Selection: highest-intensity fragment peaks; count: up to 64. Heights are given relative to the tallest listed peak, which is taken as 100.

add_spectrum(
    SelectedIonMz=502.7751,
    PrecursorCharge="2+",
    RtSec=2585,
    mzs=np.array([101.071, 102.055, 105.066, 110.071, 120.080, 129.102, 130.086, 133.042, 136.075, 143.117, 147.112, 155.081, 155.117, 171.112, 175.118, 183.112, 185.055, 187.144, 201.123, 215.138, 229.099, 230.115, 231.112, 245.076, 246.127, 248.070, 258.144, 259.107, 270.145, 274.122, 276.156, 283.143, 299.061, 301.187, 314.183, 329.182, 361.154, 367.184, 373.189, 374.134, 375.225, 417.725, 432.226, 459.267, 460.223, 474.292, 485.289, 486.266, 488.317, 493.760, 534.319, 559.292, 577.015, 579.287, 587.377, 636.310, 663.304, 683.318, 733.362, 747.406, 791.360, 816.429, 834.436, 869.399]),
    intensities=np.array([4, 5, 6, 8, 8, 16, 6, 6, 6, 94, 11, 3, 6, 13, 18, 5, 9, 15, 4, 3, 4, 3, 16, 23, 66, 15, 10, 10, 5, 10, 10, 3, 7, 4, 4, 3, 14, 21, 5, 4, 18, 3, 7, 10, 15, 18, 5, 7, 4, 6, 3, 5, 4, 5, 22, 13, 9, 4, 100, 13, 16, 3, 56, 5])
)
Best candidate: GISC[+57.0215]IVVEK, very strong
Error: -1.6 ppm | Bond coverage: 7 of 8 | Species: Homo sapiens | Observed mass: 1003.536 Da
Annotated peaks: 143.12: a2; 834.44: y7; 587.38: y5; 375.23: y3; 474.29: y4; 129.10: y1-H2O; 460.22: internal SC[+57.0215]IV; 361.15: internal ISC[+57.0215]; 171.11: b2; 747.41: y6; 147.11: y1; 276.16: y2; 258.14: b3; 133.04: immonium C(cam); 130.09: y1-NH3; 102.06: immonium E; 373.19: internal C[+57.0215]IV; 417.73: y7 2+; 816.43: y7-H2O

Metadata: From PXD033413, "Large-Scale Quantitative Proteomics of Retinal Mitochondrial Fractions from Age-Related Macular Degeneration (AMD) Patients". This one is from Homo sapiens. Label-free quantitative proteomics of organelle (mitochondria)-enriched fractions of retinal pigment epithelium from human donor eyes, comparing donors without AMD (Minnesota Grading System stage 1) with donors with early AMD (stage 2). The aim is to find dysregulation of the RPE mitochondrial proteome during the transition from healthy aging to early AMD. Experimental condition: material: retinal pigment epithelium, organelle-enriched fraction; clinical group: early AMD (Minnesota Grading System stage 2). Protease for the digest: trypsin. Source instrument: Orbitrap Fusion Lumos.